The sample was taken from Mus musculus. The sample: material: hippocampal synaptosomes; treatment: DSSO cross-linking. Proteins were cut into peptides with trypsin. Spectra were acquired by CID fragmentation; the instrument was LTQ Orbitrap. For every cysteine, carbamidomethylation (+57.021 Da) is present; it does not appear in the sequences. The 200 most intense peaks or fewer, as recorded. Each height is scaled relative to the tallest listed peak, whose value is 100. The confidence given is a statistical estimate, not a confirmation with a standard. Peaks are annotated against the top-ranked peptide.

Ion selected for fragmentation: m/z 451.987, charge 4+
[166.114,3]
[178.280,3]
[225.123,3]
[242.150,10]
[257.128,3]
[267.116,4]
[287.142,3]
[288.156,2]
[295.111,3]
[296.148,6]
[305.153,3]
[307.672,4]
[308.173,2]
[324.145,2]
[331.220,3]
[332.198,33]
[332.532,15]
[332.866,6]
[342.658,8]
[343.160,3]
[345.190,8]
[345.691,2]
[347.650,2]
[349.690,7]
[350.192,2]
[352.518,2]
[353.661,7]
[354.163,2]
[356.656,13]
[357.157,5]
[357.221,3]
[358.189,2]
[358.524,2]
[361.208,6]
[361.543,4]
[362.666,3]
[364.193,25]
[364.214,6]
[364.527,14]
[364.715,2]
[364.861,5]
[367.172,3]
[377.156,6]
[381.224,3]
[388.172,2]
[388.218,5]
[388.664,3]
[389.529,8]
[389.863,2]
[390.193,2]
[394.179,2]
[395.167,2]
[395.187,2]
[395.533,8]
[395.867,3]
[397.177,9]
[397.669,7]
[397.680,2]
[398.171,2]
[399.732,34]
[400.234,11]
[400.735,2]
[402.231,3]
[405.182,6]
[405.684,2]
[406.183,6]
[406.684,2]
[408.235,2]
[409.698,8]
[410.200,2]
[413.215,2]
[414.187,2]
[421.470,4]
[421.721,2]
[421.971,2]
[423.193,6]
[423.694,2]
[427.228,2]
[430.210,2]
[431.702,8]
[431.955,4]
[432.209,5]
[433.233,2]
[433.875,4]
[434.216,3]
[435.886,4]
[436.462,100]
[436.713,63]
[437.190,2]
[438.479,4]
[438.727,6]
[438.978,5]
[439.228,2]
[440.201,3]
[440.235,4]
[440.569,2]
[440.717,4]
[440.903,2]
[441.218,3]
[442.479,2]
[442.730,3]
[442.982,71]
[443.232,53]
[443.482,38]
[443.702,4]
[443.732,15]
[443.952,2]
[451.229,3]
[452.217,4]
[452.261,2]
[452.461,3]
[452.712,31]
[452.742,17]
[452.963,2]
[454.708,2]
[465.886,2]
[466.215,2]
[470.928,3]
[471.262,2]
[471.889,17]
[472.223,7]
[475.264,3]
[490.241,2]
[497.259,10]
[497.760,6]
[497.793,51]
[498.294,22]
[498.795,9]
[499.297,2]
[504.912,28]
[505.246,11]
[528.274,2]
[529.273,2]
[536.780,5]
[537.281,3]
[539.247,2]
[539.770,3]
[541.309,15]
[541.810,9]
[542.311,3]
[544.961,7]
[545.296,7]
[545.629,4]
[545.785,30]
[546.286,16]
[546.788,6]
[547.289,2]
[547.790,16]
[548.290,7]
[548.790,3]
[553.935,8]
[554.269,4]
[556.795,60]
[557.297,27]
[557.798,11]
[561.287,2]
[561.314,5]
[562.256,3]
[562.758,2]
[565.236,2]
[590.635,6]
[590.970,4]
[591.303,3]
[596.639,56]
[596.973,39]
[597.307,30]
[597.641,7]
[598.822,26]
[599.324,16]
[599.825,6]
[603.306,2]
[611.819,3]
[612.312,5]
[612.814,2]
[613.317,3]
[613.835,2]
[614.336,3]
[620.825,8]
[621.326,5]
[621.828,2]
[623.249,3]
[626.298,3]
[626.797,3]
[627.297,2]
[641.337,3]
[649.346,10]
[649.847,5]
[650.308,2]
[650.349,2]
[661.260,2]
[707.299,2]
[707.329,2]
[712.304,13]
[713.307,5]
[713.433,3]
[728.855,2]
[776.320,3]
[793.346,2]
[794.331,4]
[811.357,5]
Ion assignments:
166.114 y2(2+)
242.150 int. ALG
296.148 b5-H2O(2+)
305.153 b5(2+)
307.672 y5(2+)
308.173 y5(2+)+i
331.220 y2
332.198 y9(3+)
332.532 y9(3+)+i
332.866 y9(3+)+2i
353.661 b6-H2O(2+)
354.163 b6-H2O(2+)+i
361.208 y10(3+)
361.543 y10(3+)+i
362.666 b6(2+)
364.214 y6(2+)
364.715 y6(2+)+i
367.172 a3
377.156 b3-H2O
395.167 b3
397.177 b7-H2O(2+)
397.669 b7-NH3(2+)
397.680 b7-H2O(2+)+i
398.171 b7-NH3(2+)+i
399.732 y7(2+)
400.234 y7(2+)+i
400.735 y7(2+)+2i
433.233 y12(3+)
443.232 y3-NH3
454.708 b8(2+)
470.928 y13(3+)
471.262 y13(3+)+i
490.241 b4-H2O
497.793 y9(2+)
498.294 y9(2+)+i
498.795 y9(2+)+2i
499.297 y9(2+)+3i
541.309 y10(2+)
541.810 y10(2+)+i
542.311 y10(2+)+2i
598.822 y11(2+)
599.324 y11(2+)+i
599.825 y11(2+)+2i
614.336 y5
649.346 y12(2+)
649.847 y12(2+)+i
650.349 y12(2+)+2i
707.299 b6-NH3
728.855 b14-H2O(2+)
793.346 b7-H2O
794.331 b7-NH3
811.357 b7
First choice: QEHLTDSPVALGPERR [0.99]
Mods: none | Molecular formula: C76H125N25O26 | Monoisotopic mass: 1803.9228 Da | Explained intensity: 27% | Species: Mus musculus | Observed mass: 1803.919 Da